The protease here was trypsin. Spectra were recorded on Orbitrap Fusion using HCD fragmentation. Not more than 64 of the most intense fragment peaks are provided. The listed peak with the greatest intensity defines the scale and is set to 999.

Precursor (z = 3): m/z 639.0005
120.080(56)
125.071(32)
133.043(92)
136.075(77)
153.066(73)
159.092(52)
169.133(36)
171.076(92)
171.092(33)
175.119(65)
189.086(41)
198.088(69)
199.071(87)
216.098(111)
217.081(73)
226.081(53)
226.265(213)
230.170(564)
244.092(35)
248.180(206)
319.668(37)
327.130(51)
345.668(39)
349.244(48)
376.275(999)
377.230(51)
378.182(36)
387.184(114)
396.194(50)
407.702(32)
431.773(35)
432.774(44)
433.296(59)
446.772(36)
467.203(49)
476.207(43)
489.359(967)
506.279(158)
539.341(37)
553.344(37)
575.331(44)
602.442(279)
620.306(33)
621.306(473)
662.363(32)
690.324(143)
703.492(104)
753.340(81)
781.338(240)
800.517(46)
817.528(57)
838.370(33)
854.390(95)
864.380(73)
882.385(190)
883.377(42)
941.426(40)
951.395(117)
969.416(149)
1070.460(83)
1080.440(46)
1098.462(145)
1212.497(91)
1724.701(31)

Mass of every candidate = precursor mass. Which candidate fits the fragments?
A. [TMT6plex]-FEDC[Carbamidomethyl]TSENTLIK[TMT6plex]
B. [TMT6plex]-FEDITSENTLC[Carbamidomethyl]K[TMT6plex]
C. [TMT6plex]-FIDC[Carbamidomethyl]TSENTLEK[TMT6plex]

Which one? A, [TMT6plex]-FEDC[Carbamidomethyl]TSENTLIK[TMT6plex].

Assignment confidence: almost certain, 99%
Annotated peaks:
y_1 376.275
y_2 489.359
y_3 602.442
y_4 703.492
y_5 817.528
b_2 506.279
b_3 621.306
b_4 781.338
b_5 882.385
b_6 969.416
b_7 1098.462
b_8 1212.497
b_5-H2O 864.380
b_7-H2O 1080.440
a_1 349.244
a_4 753.340
a_5 854.390
a_6 941.426
a_7 1070.460
internal-TS-H2O 171.076
internal-TS 189.086
internal-NT-H2O 198.088
internal-SE-H2O 199.071
internal-NT 216.098
internal-SE 217.081
internal-EN-H2O 226.081
internal-EN 244.092
imm(F) 120.080
imm(C(cam)) 133.043
tag ion 230.170